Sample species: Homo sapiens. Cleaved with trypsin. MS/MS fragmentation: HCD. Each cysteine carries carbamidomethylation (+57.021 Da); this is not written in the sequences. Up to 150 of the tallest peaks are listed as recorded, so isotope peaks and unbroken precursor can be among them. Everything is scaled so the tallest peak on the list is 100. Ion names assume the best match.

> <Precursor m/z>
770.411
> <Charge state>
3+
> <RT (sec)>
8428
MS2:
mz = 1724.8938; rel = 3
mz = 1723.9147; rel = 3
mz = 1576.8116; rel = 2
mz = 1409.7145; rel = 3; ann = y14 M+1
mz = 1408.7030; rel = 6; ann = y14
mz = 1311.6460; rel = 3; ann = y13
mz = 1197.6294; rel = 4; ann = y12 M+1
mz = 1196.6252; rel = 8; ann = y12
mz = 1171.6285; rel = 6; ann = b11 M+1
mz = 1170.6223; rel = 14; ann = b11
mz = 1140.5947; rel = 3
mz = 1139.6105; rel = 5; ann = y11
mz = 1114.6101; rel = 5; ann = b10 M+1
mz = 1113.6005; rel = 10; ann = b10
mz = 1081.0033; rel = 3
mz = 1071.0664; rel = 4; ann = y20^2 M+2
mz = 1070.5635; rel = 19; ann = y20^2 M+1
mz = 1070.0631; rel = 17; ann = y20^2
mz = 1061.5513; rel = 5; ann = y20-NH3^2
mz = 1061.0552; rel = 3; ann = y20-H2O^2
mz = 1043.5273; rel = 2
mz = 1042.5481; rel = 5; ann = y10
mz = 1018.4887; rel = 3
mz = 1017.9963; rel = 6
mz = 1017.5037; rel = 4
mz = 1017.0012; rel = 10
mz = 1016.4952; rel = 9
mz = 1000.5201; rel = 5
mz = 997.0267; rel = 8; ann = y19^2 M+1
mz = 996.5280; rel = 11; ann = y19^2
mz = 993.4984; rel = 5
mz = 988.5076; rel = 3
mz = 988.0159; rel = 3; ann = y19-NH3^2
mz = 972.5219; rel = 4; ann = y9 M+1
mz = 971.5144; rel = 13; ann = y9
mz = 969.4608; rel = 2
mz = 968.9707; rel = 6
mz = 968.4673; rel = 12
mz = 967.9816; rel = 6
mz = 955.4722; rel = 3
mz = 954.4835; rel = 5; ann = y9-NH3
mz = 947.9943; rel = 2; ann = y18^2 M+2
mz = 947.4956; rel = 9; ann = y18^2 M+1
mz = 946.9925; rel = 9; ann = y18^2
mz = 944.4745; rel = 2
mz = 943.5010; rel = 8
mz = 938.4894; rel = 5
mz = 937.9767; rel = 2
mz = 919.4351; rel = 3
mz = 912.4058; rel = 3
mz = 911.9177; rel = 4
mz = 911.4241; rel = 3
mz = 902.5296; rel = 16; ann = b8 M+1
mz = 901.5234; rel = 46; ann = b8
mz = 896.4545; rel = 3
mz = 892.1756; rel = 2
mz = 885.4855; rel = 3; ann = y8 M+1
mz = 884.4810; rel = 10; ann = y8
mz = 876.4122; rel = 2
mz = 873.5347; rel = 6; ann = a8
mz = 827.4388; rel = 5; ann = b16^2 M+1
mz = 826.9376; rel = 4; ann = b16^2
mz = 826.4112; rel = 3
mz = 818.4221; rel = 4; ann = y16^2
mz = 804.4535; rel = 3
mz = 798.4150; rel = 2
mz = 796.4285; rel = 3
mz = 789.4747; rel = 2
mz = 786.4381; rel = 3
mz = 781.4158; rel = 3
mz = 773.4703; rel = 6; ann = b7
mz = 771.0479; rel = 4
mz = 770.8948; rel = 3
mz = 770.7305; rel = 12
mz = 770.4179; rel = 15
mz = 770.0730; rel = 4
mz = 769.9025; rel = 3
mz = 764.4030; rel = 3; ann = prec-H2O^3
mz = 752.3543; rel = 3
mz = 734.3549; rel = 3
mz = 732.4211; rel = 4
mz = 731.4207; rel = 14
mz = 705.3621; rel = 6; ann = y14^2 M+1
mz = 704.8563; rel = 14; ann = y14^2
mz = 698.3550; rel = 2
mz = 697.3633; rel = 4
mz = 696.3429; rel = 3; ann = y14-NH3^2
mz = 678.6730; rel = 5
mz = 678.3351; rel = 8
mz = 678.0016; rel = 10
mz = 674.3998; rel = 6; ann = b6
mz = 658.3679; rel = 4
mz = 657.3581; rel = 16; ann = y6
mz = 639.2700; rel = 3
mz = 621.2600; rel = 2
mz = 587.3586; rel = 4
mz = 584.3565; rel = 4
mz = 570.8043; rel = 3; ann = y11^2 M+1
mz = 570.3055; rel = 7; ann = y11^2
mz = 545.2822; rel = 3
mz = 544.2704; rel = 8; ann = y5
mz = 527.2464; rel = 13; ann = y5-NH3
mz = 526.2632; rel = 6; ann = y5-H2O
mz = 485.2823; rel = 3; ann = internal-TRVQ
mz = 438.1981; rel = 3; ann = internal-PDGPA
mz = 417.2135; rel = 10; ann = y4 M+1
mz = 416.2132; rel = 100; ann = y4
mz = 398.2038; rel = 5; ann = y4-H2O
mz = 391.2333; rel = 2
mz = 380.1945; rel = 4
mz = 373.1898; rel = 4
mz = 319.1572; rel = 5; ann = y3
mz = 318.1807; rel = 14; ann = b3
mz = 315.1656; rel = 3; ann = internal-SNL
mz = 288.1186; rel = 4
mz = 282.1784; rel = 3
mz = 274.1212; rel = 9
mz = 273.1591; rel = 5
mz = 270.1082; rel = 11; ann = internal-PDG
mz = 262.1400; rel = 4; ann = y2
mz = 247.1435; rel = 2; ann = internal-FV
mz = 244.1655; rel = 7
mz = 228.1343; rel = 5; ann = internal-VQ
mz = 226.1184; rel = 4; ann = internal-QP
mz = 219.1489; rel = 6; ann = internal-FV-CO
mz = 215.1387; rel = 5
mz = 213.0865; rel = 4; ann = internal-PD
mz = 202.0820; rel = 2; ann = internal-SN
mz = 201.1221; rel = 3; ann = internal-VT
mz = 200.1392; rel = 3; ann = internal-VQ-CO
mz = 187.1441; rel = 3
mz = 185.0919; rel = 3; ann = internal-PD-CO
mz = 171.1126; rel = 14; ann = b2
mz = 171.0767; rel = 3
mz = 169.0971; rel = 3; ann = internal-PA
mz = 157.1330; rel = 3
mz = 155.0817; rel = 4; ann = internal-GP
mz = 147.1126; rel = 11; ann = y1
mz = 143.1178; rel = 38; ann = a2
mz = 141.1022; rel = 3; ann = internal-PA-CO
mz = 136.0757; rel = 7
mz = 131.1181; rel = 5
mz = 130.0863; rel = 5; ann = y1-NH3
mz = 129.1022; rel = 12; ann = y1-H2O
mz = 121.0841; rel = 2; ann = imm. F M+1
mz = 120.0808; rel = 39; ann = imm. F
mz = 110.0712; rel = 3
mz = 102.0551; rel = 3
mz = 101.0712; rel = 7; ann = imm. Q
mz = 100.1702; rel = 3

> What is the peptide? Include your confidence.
{"GIFVTRVQPDGPASNLLQPGDK": 0.99}